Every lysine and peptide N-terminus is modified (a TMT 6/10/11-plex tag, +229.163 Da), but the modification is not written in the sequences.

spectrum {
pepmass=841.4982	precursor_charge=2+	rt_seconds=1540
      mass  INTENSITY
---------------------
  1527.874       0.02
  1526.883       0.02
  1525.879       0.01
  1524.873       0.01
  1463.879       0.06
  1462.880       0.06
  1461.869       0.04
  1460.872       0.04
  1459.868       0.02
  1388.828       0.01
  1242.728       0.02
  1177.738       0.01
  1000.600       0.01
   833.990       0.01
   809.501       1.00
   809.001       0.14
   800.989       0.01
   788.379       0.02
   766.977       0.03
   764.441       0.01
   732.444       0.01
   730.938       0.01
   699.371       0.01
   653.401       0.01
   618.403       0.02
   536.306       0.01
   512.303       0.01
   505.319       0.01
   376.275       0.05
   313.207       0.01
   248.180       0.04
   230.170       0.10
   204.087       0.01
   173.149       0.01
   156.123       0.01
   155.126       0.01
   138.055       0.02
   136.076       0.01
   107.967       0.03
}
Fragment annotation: 376.275 is y1, 505.319 is y2, 618.403 is y3, 1177.738 is y6, 653.401 is y7²⁺, 512.303 is b3-CH4SO, 1000.600 is b5-CH4SO, 1242.728 is b7-CH4SO, 809.501 is parent-CH4SO²⁺, 230.170 is cleaved tag
Ranking:
  M[Oxidation]QAMKLEK, 90%
PTMs: oxidation on M1 | Molecular formula: C65[13C]12H135N14[15N]3O19S2 | Matched intensity: 63% | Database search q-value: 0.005 | From protein: Tropomyosin (A4URH3) | Neutral mass: 1680.982 Da

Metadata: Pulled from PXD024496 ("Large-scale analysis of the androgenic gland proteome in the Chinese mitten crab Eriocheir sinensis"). In terms of species, the sample is from Eriocheir sinensis. Conditions of this sample: material: androgenic gland. Proteins were cut into peptides with trypsin. Note that the data were acquired on Q Exactive HF with HCD fragmentation.